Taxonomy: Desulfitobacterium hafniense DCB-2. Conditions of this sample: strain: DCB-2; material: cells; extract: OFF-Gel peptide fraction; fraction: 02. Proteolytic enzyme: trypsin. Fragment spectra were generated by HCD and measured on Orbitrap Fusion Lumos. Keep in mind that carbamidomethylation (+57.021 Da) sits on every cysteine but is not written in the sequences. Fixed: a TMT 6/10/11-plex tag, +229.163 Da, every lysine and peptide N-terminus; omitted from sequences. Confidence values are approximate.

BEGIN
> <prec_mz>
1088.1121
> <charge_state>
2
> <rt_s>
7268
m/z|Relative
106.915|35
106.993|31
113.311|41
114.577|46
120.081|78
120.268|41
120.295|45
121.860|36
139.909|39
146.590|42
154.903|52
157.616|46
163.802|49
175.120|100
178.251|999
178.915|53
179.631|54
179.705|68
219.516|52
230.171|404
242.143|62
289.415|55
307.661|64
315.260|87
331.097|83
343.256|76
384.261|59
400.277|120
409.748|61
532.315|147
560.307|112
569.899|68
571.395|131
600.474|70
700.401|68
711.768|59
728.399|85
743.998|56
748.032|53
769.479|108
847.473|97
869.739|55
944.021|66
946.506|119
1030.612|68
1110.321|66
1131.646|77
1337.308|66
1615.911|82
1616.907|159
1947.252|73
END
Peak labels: 175.120 -> y1, 571.395 -> y5, 1615.911 -> y15, 343.256 -> b1, 400.277 -> b2, 560.307 -> b3, 728.399 -> b5, 946.506 -> b7, 384.261 -> y3-17, 315.260 -> a1, 532.315 -> a3, 700.401 -> a5, 120.081 -> immonium F, 230.171 -> whole tag, 1616.907 -> y15+i
Call: LGCPAFAVTTVEEGLILR - highly likely
Molecular formula: C95[13C]4H164N23[15N]O28S | Calculated mass: 2174.1972 Da | Error: +5.7 ppm | Intensity explained: 38% | Bond coverage: 7 of 17 | Measured neutral mass: 2174.210 Da